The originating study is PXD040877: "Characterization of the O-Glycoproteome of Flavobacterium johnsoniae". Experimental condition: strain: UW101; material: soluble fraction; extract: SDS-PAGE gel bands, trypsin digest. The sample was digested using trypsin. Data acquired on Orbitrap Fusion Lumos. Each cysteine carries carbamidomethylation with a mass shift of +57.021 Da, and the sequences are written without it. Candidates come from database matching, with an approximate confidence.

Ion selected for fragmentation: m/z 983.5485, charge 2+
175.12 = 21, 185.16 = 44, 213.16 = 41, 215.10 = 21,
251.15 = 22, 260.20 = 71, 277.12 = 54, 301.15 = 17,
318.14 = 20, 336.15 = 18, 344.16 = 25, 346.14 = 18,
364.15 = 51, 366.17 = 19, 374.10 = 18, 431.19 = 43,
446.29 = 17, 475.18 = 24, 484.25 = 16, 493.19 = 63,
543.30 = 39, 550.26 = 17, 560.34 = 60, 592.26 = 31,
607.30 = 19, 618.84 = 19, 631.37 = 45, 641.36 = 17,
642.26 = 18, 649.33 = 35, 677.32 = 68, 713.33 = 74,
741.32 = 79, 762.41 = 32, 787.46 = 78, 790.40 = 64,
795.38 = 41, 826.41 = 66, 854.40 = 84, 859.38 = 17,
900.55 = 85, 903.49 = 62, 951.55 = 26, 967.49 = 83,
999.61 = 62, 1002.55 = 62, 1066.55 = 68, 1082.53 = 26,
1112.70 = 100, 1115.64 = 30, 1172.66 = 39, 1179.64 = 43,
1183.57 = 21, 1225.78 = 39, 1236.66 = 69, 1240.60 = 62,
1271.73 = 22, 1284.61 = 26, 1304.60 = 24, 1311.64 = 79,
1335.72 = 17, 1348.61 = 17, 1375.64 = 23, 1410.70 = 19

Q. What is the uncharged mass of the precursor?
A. Subtract 1.00728 from the m/z and multiply the result by 2: 1965.082 Da.

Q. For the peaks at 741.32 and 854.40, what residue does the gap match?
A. The gap is 113.08, which matches leucine or isoleucine (L/I), residue mass 113.08.

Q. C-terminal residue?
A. Residue: lysine (K).

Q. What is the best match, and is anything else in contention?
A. VLEM(ox)DHILVLGVAGGSVIK
Assignment confidence: firm

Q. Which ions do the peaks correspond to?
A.
185.16  a2
213.16  b2
251.15  HI internal
260.20  y2
301.15  GGSV internal
366.17  DHI internal
446.29  y4
560.34  y6
618.84  b11^2+
631.37  y7
677.32  b6-CH4SO
713.33  a6
741.32  b6
787.46  y9
790.40  b7-CH4SO
826.41  a7
854.40  b7
900.55  y10
903.49  b8-CH4SO
951.55  precursor-CH4SO^2+
967.49  b8
999.61  y11
1002.55  b9-CH4SO
1066.55  b9
1112.70  y12
1115.64  b10-CH4SO
1172.66  b11-CH4SO
1179.64  b10
1225.78  y13
1236.66  b11
1271.73  b12-CH4SO
1335.72  b12

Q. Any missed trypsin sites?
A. Count: 0.